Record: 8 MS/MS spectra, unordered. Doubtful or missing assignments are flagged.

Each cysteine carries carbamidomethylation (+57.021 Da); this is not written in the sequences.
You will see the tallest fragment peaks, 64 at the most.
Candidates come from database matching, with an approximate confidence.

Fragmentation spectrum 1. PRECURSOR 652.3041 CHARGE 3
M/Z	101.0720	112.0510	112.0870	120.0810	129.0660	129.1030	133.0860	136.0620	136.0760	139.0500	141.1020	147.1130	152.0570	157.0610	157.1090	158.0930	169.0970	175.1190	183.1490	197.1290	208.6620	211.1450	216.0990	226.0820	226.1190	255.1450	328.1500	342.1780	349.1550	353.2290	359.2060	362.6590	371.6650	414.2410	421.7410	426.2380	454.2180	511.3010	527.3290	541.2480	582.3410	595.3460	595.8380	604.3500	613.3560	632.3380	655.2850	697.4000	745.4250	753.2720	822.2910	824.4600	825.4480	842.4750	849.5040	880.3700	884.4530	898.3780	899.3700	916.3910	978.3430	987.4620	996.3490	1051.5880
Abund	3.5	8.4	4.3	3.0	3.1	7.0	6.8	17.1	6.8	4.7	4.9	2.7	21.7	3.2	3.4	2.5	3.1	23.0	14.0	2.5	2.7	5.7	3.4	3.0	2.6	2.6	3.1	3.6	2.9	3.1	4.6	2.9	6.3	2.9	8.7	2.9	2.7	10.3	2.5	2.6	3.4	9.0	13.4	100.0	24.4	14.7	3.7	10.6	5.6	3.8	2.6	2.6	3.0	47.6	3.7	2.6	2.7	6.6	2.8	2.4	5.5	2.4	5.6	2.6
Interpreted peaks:
175.12  y1 +R
632.34  y5
745.43  y6 +L
842.48  y7 +P
421.74  y7^2
753.27  b7
157.11  y1-H2O
158.09  y1-NH3
824.46  y7-H2O
825.45  y7-NH3
454.22  b4-H3PO4
541.25  b5-H3PO4
328.15  b7-H3PO4^2
822.29  b8-H2O
371.67  b8-H3PO4^2
916.39  b10-H3PO4
996.35  b10-H2O
426.24  int. PLSQ
101.07  Q immonium
112.09  R-NH3 immonium
Proposed peptide: RNNS[Phospho]SGGSSSVPLSQIER
Chance of being right: 65%
Competing matches: RNNSS[Phospho]GGSSSVPLSQIER - 35%
These differ only in where the modification sits.

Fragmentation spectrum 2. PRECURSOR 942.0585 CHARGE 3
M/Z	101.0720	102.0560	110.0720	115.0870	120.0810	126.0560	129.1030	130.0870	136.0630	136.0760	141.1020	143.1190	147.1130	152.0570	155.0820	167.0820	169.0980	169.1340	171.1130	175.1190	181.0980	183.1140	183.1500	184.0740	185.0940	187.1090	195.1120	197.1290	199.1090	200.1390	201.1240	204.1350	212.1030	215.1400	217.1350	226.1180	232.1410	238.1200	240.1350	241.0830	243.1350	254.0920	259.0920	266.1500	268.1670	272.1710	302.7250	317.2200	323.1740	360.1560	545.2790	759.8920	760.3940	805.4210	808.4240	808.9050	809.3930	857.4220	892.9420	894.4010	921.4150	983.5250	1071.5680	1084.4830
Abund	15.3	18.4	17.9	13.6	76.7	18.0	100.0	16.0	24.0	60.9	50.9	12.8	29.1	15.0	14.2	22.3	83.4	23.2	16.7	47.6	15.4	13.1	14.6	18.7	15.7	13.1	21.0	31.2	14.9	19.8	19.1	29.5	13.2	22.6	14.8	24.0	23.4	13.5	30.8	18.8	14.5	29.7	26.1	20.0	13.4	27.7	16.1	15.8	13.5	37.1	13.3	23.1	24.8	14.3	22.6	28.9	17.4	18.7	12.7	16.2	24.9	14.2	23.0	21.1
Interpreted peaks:
147.11  y1 +K
204.14  y2 +G
317.22  y3 +L
921.42  y9
1084.48  y10 +Y
243.14  b2 +EL
129.10  y1-H2O
130.09  y1-NH3
187.11  y2-NH3
102.06  a1
215.14  a2
360.16  int. PFD
120.08  F immonium
136.08  Y immonium
Proposed peptide: ELEEEES[Phospho]EPFDVNLYDDDSTALGK
Chance of being right: 85%
Molecular formula: C117H175N26O53P
Monoisotopic mass: 2823.1535 Da
Precursor error: +0.0 ppm
Share of listed intensity explained: 31%

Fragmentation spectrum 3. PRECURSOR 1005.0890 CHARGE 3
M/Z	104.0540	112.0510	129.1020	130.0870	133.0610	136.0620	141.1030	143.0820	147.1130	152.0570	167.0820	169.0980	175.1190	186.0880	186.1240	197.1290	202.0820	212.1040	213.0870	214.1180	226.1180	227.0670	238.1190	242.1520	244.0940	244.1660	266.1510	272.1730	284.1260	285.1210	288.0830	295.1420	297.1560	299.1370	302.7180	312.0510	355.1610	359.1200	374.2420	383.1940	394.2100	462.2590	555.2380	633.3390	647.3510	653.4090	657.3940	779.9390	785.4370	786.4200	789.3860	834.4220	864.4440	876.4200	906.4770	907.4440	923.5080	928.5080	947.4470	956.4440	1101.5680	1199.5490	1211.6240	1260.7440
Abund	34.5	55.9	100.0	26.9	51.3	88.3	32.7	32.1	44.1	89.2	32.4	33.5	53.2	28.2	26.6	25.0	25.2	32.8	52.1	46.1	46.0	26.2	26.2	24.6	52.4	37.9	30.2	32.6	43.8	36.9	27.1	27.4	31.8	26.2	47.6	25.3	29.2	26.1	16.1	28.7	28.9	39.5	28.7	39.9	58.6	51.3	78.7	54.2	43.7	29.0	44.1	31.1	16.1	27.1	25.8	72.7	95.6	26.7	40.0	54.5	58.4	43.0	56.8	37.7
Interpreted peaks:
147.11  y1 +K
657.39  y6
928.51  y9 +AAE
1211.62  y12 +PDA
244.09  b2 +DQ
359.12  b3 +D
129.10  y1-H2O
130.09  y1-NH3
227.07  b2-NH3
104.05  M immonium
Proposed peptide: DQDES[Phospho]PATESTEDVSMPDAAAEPVADKK
Chance of being right: 55%
Competing matches: DQDESPATESTEDVS[Phospho]MPDAAAEPVADKK - 15%; DQDESPAT[Phospho]ESTEDVSMPDAAAEPVADKK - 5%; DQDESPATES[Phospho]TEDVSMPDAAAEPVADKK - 5%
These differ only in where the modification sits.

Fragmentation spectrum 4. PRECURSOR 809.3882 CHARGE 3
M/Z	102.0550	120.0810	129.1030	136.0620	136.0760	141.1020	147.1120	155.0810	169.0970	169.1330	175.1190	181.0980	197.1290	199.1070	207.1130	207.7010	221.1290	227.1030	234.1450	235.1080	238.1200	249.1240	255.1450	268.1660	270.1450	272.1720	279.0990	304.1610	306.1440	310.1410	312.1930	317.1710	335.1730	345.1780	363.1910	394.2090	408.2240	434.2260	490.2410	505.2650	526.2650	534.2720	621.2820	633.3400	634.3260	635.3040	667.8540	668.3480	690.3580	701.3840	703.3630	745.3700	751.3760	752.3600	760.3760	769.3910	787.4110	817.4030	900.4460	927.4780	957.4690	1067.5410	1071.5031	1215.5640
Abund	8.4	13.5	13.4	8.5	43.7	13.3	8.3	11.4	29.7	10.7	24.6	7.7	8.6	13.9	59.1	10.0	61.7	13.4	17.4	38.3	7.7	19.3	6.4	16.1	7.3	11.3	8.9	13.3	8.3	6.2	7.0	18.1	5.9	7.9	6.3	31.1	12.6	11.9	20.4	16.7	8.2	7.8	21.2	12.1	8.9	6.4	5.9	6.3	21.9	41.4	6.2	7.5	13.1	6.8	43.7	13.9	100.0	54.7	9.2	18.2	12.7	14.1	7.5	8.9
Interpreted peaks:
147.11  y1 +K
234.15  y2 +S
363.19  y3 +E
434.23  y4 +A
505.27  y5 +A
701.38  y7 +PV
927.48  y9 +PE
249.12  b2 +TF
306.14  b3 +G
129.10  y1-H2O
345.18  y3-H2O
1067.54  y11-H3PO4
534.27  y11-H3PO4^2
667.85  y14-H3PO4^2
221.13  a2
268.17  int. PAV
270.15  int. TPA
102.06  E immonium
120.08  F immonium
Proposed peptide: TFGGASSLATTPAVGT[Phospho]PEPVAAESK
Chance of being right: 90%
Molecular formula: C102H165N26O40P
Monoisotopic mass: 2425.1414 Da
Precursor error: +0.6 ppm
Share of listed intensity explained: 27%

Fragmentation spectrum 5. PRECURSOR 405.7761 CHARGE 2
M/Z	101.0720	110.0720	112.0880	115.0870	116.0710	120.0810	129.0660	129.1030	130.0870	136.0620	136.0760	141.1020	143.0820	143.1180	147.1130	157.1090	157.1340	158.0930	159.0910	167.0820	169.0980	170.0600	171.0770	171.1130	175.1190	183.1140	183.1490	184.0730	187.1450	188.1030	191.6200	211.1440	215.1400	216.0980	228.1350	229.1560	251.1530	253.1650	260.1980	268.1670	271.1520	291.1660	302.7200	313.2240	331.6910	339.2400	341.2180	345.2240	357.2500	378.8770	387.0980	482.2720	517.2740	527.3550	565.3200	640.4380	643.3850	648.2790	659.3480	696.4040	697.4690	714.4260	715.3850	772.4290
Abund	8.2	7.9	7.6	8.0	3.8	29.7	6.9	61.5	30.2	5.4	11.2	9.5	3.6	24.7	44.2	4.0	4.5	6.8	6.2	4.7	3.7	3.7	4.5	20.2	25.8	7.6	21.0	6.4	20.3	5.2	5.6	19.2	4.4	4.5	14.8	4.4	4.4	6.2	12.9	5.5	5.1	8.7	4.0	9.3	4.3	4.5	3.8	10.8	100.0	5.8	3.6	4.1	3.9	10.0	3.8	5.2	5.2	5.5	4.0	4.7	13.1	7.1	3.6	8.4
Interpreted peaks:
147.11  y1 +K
260.20  y2 +L
357.25  y3 +P
527.36  y5 +GI
640.44  y6 +L
697.47  y7 +G
171.11  b2 +LG
341.22  b4 +LG
129.10  y1-H2O
130.09  y1-NH3
339.24  y3-H2O
143.12  a2
313.22  a4
228.14  int. GLG
268.17  int. GIP
Proposed peptide: LGLGIPLK
Chance of being right: 99%
Molecular formula: C39H71N9O9
Monoisotopic mass: 809.5375 Da
Precursor error: +0.2 ppm
Share of listed intensity explained: 49%

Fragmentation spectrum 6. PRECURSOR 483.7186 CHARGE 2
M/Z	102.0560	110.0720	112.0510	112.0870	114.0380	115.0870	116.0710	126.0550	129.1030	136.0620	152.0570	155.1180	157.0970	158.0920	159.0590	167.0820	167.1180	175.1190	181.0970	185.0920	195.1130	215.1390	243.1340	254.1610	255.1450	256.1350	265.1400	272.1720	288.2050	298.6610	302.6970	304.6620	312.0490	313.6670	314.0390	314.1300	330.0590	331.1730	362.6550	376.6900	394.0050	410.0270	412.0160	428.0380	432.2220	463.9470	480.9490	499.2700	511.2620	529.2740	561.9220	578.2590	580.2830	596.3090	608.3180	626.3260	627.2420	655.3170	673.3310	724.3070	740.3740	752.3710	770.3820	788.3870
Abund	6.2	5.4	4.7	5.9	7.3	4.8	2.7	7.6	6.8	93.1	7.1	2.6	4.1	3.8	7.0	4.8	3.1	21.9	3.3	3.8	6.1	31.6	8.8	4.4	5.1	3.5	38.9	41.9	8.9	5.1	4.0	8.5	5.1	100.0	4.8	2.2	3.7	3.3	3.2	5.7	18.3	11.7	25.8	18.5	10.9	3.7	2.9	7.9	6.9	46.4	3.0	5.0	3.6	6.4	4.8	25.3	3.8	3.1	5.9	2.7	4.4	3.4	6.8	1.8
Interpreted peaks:
175.12  y1 +R
627.24  y5
314.13  y5^2
724.31  y6 +P
362.66  y6^2
243.13  b2 +LE
158.09  y1-NH3
331.17  y3-H3PO4
432.22  y4-H3PO4
529.27  y5-H3PO4
265.14  y5-H3PO4^2
626.33  y6-H3PO4
313.67  y6-H3PO4^2
215.14  a2
167.12  int. PP-CO
195.11  int. PP
102.06  E immonium
112.09  R-NH3 immonium
Proposed peptide: LEPPTSS[Phospho]R
Chance of being right: 40%
Competing matches: LEPPTS[Phospho]SR - 30%; LEPPT[Phospho]SSR - 25%
These differ only in where the modification sits.

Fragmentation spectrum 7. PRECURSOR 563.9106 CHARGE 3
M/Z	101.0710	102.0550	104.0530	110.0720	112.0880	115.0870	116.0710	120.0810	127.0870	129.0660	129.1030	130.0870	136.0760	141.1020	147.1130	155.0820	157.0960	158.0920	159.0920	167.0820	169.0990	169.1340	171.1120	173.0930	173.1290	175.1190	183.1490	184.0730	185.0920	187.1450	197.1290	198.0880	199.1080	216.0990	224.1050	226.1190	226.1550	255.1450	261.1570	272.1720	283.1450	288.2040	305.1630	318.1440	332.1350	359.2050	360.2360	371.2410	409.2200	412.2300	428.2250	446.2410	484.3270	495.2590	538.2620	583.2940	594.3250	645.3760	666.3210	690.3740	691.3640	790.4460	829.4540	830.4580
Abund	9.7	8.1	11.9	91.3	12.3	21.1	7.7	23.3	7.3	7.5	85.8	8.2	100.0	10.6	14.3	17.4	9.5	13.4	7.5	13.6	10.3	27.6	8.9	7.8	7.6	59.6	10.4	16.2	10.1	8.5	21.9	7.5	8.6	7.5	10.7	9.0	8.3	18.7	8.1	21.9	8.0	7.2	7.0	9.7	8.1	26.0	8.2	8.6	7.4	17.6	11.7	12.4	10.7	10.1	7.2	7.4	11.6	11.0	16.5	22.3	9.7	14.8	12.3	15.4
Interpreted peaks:
175.12  y1 +R
359.21  y3 +PS
446.24  y4 +S
583.29  y5 +H
129.07  b2 +AG
216.10  b3 +S
158.09  y1-NH3
428.23  y4-H2O
283.15  y5-H2O^2
198.09  b3-H2O
101.07  a2
104.05  M immonium
110.07  H immonium
112.09  R-NH3 immonium
Proposed peptide: AGSAHGTMAS[Phospho]GVHSPSR
Chance of being right: 45%
Competing matches: AGSAHGTMASGVHS[Phospho]PSR - 30%; AGSAHGT[Phospho]MASGVHSPSR - 10%; AGS[Phospho]AHGTMASGVHSPSR - 5%
These differ only in where the modification sits.

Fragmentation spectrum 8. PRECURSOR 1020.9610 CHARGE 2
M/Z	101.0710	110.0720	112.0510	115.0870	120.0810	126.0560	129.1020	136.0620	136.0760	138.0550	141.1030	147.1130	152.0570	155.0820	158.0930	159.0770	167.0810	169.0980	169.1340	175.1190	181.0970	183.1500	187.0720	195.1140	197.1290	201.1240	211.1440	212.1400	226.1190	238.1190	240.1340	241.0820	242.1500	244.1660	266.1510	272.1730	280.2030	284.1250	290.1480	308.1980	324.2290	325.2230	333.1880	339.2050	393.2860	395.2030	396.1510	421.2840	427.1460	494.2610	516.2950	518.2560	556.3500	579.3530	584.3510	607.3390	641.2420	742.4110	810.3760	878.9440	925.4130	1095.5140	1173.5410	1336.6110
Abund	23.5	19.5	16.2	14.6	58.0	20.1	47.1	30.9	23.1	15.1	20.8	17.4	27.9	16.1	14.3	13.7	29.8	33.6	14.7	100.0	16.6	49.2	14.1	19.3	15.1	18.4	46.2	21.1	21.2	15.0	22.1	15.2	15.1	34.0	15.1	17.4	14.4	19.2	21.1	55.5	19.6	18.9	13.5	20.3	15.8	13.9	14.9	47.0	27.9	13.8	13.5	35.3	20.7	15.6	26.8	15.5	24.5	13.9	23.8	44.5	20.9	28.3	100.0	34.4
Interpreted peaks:
175.12  y1 +R
290.15  y2 +D
518.26  y4 +VE
187.07  b2 +DA
284.13  b3 +P
494.26  b5 +PL
607.34  b6 +L
158.09  y1-NH3
1173.54  y11-H3PO4
1336.61  y12-H3PO4
878.94  y16-H3PO4^2
159.08  a2
579.35  a6
266.15  int. APP
308.20  int. PPL
324.23  int. PLL
421.28  int. PPLL
136.08  Y immonium
Proposed peptide: DAPPLLYPSSSLS[Phospho]DVEDR
Chance of being right: 40%
Competing matches: DAPPLLYPSSS[Phospho]LSDVEDR - 25%; DAPPLLYPSS[Phospho]SLSDVEDR - 15%; DAPPLLYPS[Phospho]SSLSDVEDR - 10%
These differ only in where the modification sits.

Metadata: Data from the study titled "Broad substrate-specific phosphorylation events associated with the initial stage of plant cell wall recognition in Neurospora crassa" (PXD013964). Source organism: Neurospora crassa. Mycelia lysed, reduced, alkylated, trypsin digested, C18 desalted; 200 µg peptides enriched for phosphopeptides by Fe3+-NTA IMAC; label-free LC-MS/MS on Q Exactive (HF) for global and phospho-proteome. Cleaved with trypsin.